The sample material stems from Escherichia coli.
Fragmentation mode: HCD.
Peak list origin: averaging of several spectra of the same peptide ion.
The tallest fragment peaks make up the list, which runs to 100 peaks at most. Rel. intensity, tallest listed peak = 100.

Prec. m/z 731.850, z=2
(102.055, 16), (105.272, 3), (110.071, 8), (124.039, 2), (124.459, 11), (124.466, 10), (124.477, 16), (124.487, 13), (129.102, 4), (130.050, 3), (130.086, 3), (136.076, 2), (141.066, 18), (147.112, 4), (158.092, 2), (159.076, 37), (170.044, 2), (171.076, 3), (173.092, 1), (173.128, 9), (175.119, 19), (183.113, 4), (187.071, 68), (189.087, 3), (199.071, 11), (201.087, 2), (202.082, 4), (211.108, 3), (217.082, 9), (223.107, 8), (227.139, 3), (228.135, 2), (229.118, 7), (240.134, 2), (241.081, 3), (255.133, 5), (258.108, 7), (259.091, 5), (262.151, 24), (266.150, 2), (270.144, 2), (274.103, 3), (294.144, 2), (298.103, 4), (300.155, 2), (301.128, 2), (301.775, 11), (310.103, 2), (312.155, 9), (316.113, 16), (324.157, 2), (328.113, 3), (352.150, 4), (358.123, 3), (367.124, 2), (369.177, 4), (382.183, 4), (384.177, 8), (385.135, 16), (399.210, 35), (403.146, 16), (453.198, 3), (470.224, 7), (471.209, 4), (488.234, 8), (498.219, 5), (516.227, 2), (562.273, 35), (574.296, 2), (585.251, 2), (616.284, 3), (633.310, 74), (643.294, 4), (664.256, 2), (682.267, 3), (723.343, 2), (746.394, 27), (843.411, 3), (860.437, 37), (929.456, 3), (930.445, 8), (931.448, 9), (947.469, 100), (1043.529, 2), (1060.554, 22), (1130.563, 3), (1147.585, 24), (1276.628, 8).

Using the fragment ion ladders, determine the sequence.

In neutral form, the 2+ precursor at m/z 731.850 has a mass of 1461.685 Da.

y series, read from the C-terminus, starting from water plus a proton (19.018):
y1 175.119: +156.101 = R
y2 262.151: +87.032 = S
y3 399.210: +137.059 = H
y4 562.273: +163.063 = Y
y5 633.310: +71.037 = A
y6 746.394: +113.084 = L/I
y7 860.437: +114.043 = N
y8 947.469: +87.032 = S
y9 1060.554: +113.085 = L/I
y10 1147.585: +87.031 = S
y11 1276.628: +129.043 = E
Difference between MH+ and the last y ion: 186.06 = perhaps W, or A + D, or E + G (order unknown)

b ladder as read from the N-terminus, with a proton (1.007) as the base:
b(n) 187.071: +186.064 = perhaps W, or A + D, or E + G (order unknown)
b(n) 316.113: +129.042 = E
b(n) 403.146: +87.033 = S
b(n) 516.227: +113.081 = L/I

Putting the steps together: [186.064 Da]ESLSNLAYHSR. This is not a full sequence. L stands for leucine or isoleucine, which have the same mass.

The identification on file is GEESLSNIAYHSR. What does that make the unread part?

186.064 Da is GE, whose residues add up to 186.064.
The peptide's calculated mass is 1461.685 Da.

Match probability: 0.99
Fragment ions: 102.055 [Imm-E] | 110.071 [Imm-H] | 136.076 [Imm-Y] | 158.092 [y1-NH3+] | 159.076 [a2+] | 175.119 [y1+] | 187.071 [b2+] | 189.087 [int ES-CO] | 199.071 [int ES-H2O] | 202.082 [int SN] | 217.082 [int ES] | 228.135 [int NI] | 241.081 [int EE-H2O] | 259.091 [int EE] | 262.151 [y2+] | 298.103 [b3-H2O+] | 301.128 [int YH] | 316.113 [b3+] | 382.183 [y3-NH3+] | 385.135 [b4-H2O+] | 399.210 [y3+] | 403.146 [b4+] | 488.234 [a5+] | 498.219 [b5-H2O+] | 516.227 [b5+] | 562.273 [y4+] | 574.296 [y10++] | 585.251 [b6-H2O+] | 616.284 [y5-NH3+] | 633.310 [y5+] | 723.343 [parent-NH3++] | 746.394 [y6+] | 843.411 [y7-NH3+] | 860.437 [y7+] | 929.456 [y8-H2O+] | 930.445 [y8-NH3+] | 931.448 [y8-NH3+ isotope] | 947.469 [y8+] | 1043.529 [y9-NH3+] | 1060.554 [y9+] | 1130.563 [y10-NH3+] | 1147.585 [y10+] | 1276.628 [y11+]